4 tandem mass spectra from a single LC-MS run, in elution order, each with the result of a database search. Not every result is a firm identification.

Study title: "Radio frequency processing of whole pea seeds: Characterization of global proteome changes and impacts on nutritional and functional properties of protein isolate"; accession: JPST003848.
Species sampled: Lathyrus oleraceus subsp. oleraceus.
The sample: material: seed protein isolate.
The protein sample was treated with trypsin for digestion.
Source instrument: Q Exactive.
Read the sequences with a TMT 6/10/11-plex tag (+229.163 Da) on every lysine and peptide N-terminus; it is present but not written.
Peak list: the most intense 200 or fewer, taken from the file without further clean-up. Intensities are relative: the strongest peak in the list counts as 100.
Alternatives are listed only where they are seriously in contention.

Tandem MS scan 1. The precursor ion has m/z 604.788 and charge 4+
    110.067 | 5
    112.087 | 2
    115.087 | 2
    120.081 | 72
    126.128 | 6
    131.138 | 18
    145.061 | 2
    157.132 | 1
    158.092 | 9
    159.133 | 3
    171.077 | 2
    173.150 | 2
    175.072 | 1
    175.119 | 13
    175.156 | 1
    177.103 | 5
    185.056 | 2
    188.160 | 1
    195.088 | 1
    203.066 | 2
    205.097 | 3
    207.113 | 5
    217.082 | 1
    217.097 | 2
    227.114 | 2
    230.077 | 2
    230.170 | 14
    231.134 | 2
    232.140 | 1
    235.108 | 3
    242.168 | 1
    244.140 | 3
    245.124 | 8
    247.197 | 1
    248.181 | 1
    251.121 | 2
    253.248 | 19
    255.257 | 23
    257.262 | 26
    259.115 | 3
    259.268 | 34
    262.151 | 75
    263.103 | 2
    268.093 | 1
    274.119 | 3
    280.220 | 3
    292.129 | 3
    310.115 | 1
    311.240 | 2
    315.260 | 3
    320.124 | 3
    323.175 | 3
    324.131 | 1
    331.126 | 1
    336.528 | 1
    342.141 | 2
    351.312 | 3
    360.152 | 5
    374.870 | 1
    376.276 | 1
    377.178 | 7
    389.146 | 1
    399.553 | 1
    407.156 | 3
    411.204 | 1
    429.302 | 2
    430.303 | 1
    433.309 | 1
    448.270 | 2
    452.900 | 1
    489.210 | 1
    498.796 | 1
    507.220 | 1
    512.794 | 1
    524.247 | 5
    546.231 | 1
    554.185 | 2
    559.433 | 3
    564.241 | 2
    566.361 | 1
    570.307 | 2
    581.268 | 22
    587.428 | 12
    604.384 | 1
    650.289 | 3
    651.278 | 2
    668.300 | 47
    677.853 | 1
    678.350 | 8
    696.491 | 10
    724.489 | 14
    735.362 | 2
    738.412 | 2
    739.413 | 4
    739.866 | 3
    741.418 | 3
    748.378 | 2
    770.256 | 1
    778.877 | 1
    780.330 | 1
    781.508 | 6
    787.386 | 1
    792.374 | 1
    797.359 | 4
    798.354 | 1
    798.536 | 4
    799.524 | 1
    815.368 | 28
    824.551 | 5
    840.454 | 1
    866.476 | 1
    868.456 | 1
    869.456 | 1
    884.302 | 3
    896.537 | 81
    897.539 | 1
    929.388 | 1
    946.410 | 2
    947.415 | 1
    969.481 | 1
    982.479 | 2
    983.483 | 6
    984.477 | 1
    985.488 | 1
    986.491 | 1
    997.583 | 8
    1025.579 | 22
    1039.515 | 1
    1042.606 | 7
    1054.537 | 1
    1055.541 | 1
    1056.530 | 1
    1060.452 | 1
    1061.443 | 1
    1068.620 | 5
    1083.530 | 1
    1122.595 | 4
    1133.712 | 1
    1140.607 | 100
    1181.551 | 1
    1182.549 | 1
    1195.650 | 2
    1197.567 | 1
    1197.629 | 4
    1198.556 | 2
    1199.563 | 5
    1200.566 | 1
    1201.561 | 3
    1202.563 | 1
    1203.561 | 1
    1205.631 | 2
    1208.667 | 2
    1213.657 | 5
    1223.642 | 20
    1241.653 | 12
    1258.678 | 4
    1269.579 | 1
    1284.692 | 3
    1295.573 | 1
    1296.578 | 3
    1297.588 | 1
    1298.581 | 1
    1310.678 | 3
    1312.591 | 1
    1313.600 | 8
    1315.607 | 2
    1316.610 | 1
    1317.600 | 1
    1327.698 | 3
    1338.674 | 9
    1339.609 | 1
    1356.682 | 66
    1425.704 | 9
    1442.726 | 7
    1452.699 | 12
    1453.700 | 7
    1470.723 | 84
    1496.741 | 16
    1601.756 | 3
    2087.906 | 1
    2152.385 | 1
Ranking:
- KHGDEDTNN(+0.98)MFSGFDSR	favoured, 80%
- KHGDEDTN(+0.98)NMFSGFDSR	outside chance, 15%
Same sequence; the site is what is uncertain.
Observed mass: 2415.123 Da
Labelled peaks (top candidate): 1140.607 -> b6, 1470.723 -> b9, 896.537 -> b4, 262.151 -> y2, 120.081 -> imm(F), 668.300 -> y6, 815.368 -> y7, 1025.579 -> b5, 581.268 -> y5, 1223.642 -> b7-H2O, 131.138 -> reporter, 230.170 -> whole tag, 724.489 -> b2, 175.119 -> y1, 1241.653 -> b7, 587.428 -> b1, 696.491 -> a2, 1338.674 -> b8-NH3, 158.092 -> y1-NH3, 997.583 -> a5, 245.124 -> y2-NH3, 678.350 -> b8++, 1442.726 -> a9, 377.178 -> y3, 781.508 -> b3, 126.128 -> reporter, 1213.657 -> a7, 177.103 -> internal-GF-CO, 360.152 -> y3-NH3, 524.247 -> y4, 207.113 -> internal-FS-CO, 1122.595 -> b6-H2O, 797.359 -> y7-H2O, 1601.756 -> b10, 235.108 -> internal-FS, 559.433 -> a1, 205.097 -> internal-GF, 320.124 -> internal-GFD, 244.140 -> y2-H2O, 650.289 -> y6-H2O, 274.119 -> internal-FSG-H2O, 407.156 -> internal-SGFD, 292.129 -> internal-FSG, 217.097 -> internal-FS-H2O, 263.103 -> internal-FD, 112.087 -> imm(R-NH3), 946.410 -> y8, 230.077 -> internal-NN(+0.98), 203.066 -> internal-DS, 651.278 -> y6-NH3, 145.061 -> internal-SG, 564.241 -> y5-NH3, 185.056 -> internal-DS-H2O, 175.072 -> internal-DS-CO, 195.088 -> internal-HG, 217.082 -> internal-DT, 310.115 -> internal-HGD, 242.168 -> b2+++, 331.126 -> internal-DTN, 507.220 -> y4-NH3, 1061.443 -> y9, 792.374 -> b10-H2O++, 929.388 -> y8-NH3, 947.415 -> y8 isotope, 897.539 -> b4 isotope

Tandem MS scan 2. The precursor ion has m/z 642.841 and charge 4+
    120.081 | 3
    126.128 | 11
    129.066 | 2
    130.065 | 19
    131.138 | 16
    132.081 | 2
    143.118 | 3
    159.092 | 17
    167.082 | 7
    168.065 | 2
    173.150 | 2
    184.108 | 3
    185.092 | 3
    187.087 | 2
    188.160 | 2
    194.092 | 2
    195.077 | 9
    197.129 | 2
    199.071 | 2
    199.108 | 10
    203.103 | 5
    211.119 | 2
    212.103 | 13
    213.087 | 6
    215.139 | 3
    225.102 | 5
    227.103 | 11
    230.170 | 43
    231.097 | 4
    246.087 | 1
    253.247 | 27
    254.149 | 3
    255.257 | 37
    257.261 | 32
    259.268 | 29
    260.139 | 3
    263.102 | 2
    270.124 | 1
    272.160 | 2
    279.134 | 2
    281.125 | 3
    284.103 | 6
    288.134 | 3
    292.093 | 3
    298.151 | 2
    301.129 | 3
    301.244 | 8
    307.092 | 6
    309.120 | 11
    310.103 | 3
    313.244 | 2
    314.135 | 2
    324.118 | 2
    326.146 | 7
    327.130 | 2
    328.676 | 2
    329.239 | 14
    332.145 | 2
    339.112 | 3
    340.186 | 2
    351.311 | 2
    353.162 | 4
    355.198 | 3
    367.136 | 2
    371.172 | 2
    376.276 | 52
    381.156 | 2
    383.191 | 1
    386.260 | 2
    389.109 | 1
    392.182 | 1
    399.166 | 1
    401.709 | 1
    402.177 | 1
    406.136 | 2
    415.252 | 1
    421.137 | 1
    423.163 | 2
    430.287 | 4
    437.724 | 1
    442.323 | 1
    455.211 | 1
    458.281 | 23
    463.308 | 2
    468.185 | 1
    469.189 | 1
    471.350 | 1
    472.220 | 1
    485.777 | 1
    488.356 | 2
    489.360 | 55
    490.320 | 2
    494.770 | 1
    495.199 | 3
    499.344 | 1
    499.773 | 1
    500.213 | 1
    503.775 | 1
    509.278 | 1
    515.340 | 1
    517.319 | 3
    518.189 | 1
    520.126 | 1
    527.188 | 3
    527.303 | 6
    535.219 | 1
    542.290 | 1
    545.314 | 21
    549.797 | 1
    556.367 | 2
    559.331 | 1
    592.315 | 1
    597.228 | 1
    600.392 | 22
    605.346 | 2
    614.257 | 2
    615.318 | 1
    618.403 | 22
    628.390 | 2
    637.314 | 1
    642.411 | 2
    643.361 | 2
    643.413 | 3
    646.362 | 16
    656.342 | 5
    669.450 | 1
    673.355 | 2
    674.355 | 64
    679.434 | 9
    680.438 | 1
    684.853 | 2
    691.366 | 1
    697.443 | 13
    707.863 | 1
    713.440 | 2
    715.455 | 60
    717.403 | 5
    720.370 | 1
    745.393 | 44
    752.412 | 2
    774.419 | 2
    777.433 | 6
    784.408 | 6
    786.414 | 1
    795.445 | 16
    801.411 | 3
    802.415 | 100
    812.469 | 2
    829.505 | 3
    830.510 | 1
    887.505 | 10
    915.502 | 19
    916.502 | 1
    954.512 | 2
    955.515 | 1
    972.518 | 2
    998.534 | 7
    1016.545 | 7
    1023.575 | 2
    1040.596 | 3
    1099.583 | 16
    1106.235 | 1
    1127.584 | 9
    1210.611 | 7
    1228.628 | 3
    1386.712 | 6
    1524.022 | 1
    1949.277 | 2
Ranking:
- VESEAGLTET(-18.01)WNPNNPELK	uncertain, 55%
- VESEAGLTE(-18.01)TWNPNNPELK	outside chance, 25%
- VESEAGLT(-18.01)ETWNPNNPELK	outside chance, 5%
Same sequence; the site is what is uncertain.
Observed mass: 2567.335 Da
Labelled peaks (top candidate): 802.415 -> b6, 674.355 -> b4, 715.455 -> y4, 489.360 -> y2, 376.276 -> y1, 745.393 -> b5, 230.170 -> whole tag, 458.281 -> b2, 618.403 -> y3, 600.392 -> y3-H2O, 545.314 -> b3, 915.502 -> b7, 159.092 -> imm(W), 131.138 -> reporter, 646.362 -> a4, 329.239 -> b1, 212.103 -> internal-NP, 697.443 -> y4-H2O, 126.128 -> reporter, 227.103 -> internal-PE, 199.108 -> internal-PE-CO, 887.505 -> a7, 195.077 -> internal-ET(-18.01)-H2O, 1127.584 -> b9-H2O, 301.244 -> a1, 326.146 -> internal-NPN, 1016.545 -> b8, 998.534 -> b8-H2O, 1210.611 -> b10-H2O, 527.303 -> b3-H2O, 213.087 -> internal-ET(-18.01), 784.408 -> b6-H2O, 717.403 -> a5, 656.342 -> b4-H2O, 203.103 -> internal-TE-CO, 231.097 -> internal-TE, 430.287 -> a2, 215.139 -> internal-LT, 829.505 -> y5, 1228.628 -> b10, 517.319 -> a3, 254.149 -> internal-GLT-H2O, 184.108 -> internal-NP-CO, 185.092 -> internal-ET(-18.01)-CO, 301.129 -> internal-WN, 1040.596 -> y7, 129.066 -> internal-AG, 1023.575 -> y7-NH3, 197.129 -> internal-LT-H2O, 314.135 -> internal-TET(-18.01), 774.419 -> a6, 272.160 -> internal-GLT, 340.186 -> internal-PEL, 812.469 -> y5-NH3, 381.156 -> internal-ET(-18.01)W-H2O, 270.124 -> internal-T(-18.01)W, 471.350 -> y2-H2O, 415.252 -> y5++, 399.166 -> internal-ET(-18.01)W, 500.213 -> internal-TET(-18.01)W, 830.510 -> y5 isotope, 916.502 -> b7 isotope

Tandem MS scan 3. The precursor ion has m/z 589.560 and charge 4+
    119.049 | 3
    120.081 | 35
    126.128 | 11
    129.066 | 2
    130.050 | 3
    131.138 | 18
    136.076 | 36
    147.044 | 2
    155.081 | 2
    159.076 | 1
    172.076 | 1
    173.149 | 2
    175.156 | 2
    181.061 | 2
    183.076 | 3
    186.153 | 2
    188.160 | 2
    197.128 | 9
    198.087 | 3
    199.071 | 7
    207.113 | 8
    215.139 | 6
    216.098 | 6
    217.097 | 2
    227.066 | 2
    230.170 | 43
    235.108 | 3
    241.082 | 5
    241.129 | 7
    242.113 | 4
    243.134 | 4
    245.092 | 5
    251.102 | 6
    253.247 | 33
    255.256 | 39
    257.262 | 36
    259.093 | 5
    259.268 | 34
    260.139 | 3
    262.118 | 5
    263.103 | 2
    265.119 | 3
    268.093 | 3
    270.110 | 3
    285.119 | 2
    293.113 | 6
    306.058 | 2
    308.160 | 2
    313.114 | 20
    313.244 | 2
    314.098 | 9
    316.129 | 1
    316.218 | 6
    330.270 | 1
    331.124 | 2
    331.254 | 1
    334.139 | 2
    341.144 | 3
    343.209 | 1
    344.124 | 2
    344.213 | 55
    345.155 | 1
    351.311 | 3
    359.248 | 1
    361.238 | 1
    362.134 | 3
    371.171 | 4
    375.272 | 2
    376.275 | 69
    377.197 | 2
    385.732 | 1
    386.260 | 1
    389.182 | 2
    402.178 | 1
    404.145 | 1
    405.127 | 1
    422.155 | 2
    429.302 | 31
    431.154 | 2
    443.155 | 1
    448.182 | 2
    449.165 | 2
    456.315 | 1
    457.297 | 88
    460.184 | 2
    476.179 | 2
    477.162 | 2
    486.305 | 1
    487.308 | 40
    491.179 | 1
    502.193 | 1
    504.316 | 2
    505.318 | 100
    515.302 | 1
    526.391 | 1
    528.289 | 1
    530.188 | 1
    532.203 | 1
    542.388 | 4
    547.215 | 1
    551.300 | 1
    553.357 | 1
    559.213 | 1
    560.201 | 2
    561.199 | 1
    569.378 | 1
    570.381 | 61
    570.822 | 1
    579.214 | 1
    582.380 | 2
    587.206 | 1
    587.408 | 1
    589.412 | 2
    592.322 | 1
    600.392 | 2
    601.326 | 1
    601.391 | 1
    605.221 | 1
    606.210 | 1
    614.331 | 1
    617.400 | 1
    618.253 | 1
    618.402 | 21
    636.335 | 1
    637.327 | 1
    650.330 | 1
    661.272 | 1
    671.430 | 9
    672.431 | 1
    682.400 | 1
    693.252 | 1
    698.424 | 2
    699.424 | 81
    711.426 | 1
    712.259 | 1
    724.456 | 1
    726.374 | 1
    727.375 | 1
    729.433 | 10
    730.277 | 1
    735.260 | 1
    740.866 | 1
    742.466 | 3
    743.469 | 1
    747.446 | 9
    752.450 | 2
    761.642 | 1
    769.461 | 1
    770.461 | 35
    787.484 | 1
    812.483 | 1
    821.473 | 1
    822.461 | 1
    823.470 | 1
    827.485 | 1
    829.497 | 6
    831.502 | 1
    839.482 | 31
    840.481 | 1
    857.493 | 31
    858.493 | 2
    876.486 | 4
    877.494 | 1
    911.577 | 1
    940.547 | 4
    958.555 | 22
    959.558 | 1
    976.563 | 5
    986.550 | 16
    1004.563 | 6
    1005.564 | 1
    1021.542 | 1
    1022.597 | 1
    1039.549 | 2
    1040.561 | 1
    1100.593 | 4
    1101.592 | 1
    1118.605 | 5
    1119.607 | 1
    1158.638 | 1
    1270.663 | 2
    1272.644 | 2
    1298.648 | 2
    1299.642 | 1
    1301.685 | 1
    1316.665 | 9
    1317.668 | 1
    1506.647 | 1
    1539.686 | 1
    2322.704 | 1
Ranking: unidentified
Observed mass: 2354.211 Da

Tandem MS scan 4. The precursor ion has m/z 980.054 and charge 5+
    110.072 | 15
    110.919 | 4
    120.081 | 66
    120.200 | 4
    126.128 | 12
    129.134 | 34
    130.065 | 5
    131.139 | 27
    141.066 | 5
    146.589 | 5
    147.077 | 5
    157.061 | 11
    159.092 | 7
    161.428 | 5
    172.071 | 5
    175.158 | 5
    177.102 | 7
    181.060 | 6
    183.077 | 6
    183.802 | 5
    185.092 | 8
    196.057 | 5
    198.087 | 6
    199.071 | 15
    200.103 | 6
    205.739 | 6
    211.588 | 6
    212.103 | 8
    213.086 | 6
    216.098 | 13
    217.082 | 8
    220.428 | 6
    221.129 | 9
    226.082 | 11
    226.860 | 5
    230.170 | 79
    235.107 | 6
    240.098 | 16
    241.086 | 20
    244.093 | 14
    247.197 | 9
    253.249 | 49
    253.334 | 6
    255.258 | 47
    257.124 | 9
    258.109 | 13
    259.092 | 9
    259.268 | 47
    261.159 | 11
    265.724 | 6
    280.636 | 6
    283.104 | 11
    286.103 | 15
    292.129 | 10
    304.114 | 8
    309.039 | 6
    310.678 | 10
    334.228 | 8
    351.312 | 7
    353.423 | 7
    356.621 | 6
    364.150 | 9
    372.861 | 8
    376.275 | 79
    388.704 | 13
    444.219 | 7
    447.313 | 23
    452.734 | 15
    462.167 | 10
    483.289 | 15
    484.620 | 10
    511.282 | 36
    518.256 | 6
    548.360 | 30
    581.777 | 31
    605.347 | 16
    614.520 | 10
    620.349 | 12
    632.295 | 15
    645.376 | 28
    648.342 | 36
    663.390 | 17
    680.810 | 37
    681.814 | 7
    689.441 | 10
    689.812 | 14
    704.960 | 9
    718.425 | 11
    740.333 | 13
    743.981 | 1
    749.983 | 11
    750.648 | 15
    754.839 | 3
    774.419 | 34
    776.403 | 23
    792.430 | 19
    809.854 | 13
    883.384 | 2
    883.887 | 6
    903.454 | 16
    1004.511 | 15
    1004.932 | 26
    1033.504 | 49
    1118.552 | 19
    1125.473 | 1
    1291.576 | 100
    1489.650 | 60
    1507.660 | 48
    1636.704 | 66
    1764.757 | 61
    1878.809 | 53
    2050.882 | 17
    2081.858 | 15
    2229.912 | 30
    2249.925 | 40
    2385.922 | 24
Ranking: no peptide assigned
Observed mass: 4895.234 Da